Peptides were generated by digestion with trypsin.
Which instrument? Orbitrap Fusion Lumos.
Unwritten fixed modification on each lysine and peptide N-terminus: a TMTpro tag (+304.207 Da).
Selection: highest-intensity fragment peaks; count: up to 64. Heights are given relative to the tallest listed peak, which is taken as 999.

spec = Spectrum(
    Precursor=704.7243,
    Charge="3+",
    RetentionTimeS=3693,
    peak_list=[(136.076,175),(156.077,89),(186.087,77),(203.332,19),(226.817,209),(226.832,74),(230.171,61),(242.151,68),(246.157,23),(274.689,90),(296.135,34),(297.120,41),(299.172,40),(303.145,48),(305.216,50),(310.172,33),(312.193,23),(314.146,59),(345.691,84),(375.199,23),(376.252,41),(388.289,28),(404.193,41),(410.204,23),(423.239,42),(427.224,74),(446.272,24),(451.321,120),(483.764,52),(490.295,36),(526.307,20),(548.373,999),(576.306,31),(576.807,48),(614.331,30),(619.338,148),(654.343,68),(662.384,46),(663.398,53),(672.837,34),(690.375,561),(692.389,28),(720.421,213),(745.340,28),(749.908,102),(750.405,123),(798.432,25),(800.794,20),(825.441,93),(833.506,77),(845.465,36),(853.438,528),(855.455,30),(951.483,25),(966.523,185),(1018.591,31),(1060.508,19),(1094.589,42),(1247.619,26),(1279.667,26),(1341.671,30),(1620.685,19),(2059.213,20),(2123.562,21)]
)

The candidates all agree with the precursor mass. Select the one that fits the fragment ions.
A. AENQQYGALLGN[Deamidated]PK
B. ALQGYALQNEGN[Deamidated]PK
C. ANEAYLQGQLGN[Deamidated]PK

Candidate C, ANEAYLQGQLGN[Deamidated]PK.

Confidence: 99%
Explained peaks:
ion	m/z
y1	451.321
y2	548.373
y2^2	274.689
y3	663.398
y4	720.421
y5	833.506
y7	1018.591
b1	376.252
b2	490.295
b3	619.338
b4	690.375
b5	853.438
b6	966.523
b7	1094.589
b9	1279.667
a4	662.384
a5	825.441
int(QG)	186.087
int(LQ)	242.151
int(LQG)	299.172
int(QGQ)	314.146
immonium Y	136.076
whole tag	305.216